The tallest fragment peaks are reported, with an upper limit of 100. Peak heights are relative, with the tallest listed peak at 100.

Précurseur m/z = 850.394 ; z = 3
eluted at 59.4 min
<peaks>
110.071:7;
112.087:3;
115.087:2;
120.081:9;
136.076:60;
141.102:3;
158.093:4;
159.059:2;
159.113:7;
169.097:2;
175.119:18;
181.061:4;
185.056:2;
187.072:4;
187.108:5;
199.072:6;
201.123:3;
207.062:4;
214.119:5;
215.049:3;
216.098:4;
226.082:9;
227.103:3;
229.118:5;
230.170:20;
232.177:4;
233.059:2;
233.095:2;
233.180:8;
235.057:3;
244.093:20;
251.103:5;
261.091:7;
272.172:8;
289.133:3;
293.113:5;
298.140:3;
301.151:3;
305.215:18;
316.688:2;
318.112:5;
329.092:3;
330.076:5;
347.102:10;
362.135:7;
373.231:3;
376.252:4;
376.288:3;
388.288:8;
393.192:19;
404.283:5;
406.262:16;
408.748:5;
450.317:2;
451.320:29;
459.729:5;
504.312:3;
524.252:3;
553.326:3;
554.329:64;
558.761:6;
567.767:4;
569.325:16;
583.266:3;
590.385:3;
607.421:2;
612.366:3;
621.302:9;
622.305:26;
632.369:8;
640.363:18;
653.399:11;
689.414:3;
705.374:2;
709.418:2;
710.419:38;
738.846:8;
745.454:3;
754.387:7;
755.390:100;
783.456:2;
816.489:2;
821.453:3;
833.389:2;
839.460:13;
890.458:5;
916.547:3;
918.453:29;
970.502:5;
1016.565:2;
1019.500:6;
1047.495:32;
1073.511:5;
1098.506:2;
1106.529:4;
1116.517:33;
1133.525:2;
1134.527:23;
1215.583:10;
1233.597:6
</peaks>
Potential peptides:
#1 [TMTpro]-TYADYESVNECMEGVCK[TMTpro] (secure, 99%)
Elemental formula: C96[13C]14H171N21[15N]4O37S3
Calculated monoisotopic mass: 2548.1781 Da
Intensity explained: 68%
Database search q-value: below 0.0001
From protein: Enhancer of rudimentary homolog (ERH, P84090)
Protein positions: 18-34
Taxon: Homo sapiens
Precursor neutral mass: 2548.160 Da
Order not shown by the fragments: N9-E10
Interpreted peaks: immonium Y = 136.076 | int SV-CO = 159.113 | int SV-H2O = 169.097 | int AD = 187.072 | int SV = 187.108 | int CM-CO = 207.062 | int VN = 214.119 | int EC-H2O = 215.049 | int NE-CO = 216.098 | int NE-H2O = 226.082 | int EC = 233.059 | int ME-CO = 233.095 | int CM = 235.057 | int NE = 244.093 | int ME = 261.091 | int YE = 293.113 | int SVN = 301.151 | intact tag = 305.215 | int MEG = 318.112 | int NEC-H2O = 329.092 | int NEC = 347.102 | b1+ = 406.262 | y1+ = 451.320 | y2+ = 554.329 | b2+ = 569.325 | a3+ = 612.366 | b3+ = 640.363 | y3+ = 653.399 | y4+ = 710.419 | b4+ = 755.390 | y5-H2O+ = 821.453 | y5+ = 839.460 | a5+ = 890.458 | b5+ = 918.453 | y6+ = 970.502 | a6+ = 1019.500 | b6+ = 1047.495 | y7+ = 1073.511 | a7+ = 1106.529 | b7-H2O+ = 1116.517 | b7+ = 1134.527 | b8-H2O+ = 1215.583 | b8+ = 1233.597

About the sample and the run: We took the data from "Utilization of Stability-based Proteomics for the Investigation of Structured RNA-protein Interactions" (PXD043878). Taxonomy: Homo sapiens. Conditions of this sample: strain: LNCaP; material: nuclear lysate. enzyme=trypsin. Acquisition details: instrument Orbitrap Exploris 480, fragmentation HCD.